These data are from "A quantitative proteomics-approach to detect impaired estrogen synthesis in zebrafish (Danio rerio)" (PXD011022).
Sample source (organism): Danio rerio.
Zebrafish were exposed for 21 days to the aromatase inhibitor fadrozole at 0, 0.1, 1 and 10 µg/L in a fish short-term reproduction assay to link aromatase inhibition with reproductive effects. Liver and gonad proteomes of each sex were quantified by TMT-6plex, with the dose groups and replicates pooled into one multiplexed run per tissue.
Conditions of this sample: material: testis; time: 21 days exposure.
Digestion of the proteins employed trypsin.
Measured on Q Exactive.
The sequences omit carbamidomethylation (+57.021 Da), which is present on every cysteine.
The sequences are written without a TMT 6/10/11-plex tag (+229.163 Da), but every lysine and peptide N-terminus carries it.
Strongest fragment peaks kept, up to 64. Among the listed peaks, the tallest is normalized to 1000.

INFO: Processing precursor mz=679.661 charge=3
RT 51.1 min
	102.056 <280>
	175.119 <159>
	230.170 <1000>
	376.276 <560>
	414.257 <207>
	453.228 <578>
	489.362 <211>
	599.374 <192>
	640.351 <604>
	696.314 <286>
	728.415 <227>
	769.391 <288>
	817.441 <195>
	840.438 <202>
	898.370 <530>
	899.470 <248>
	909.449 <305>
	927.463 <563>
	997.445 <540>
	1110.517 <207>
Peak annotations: immonium E 102.056; y1 175.119; whole tag 230.170; b2 414.257; y3 453.228; b4 640.351; y5 696.314; b5 769.391; b6 840.438; y7 898.370; a7 899.470; b7-H2O 909.449; b7 927.463; y8 997.445; y9 1110.517
Proposed sequence: PSPEEASLVSDQDFMR
Match confidence: 99%
Mods: only the fixed ones
Calculated mass: 2035.9724 Da
Intensity explained: 81%
Protein: Cochlin isoform X1 (coch, A0AC58HMA5)
Protein positions: 309-324
Taxon: Danio rerio
Neutral mass: 2035.961 Da
Residues whose order the peaks leave open: P1-S2, P3-E4, S10-D11, Q12-D13, F14-M15